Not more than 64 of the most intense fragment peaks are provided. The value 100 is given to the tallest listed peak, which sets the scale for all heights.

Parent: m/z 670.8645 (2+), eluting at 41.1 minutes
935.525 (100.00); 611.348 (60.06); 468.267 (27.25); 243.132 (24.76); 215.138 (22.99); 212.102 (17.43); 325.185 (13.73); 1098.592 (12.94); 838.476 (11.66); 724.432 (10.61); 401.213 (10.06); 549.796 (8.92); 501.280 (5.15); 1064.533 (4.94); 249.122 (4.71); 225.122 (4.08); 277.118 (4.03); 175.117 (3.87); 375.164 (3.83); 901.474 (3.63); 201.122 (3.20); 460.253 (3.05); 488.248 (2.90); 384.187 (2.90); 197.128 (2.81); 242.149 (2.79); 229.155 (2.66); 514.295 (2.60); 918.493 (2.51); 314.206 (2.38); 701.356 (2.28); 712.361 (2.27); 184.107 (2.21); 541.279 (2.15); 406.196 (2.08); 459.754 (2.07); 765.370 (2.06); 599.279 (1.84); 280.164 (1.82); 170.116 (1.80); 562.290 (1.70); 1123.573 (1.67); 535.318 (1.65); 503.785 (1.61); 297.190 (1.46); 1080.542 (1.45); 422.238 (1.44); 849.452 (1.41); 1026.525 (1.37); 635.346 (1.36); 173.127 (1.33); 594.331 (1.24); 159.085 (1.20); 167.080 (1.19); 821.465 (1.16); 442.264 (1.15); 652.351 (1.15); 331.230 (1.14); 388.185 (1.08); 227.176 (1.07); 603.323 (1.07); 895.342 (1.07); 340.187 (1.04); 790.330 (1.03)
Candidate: ELYPNLPLPER
ID confidence: almost certain
Lower-ranked matches: n/a
Calculated mass: 1339.7136 Da
Error: +0.6 ppm
Bond coverage: 8 of 10
Measured neutral mass: 1339.714 Da
Order not shown by the fragments: E1-L2, P9-E10
Fragment ions: 175.117 y1 +R | 401.213 y3 +PE | 514.295 y4 +L | 611.348 y5 +P | 724.432 y6 +L | 838.476 y7 +N | 935.525 y8 +P | 468.267 y8++ | 1098.592 y9 +Y | 549.796 y9++ | 243.132 b2 +EL | 406.196 b3 +Y | 384.187 y3-NH3 | 918.493 y8-NH3 | 459.754 y8-NH3++ | 541.279 y9-NH3++ | 225.122 b2-H2O | 388.185 b3-H2O | 599.279 b5-H2O | 712.361 b6-H2O | 215.138 a2 | 184.107 int(PN-CO) | 212.102 int(PN) | 325.185 int(PNL) | 340.187 int(LPE) | 375.164 int(YPN) | 422.238 int(PNLP) | 488.248 int(LYPN) | 535.318 int(PNLPL)

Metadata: The material is from Arabidopsis thaliana. The sample: strain: PSB-D cell culture; material: cell suspension culture cells. Proteins were cut into peptides with trypsin. Source instrument: Q Exactive.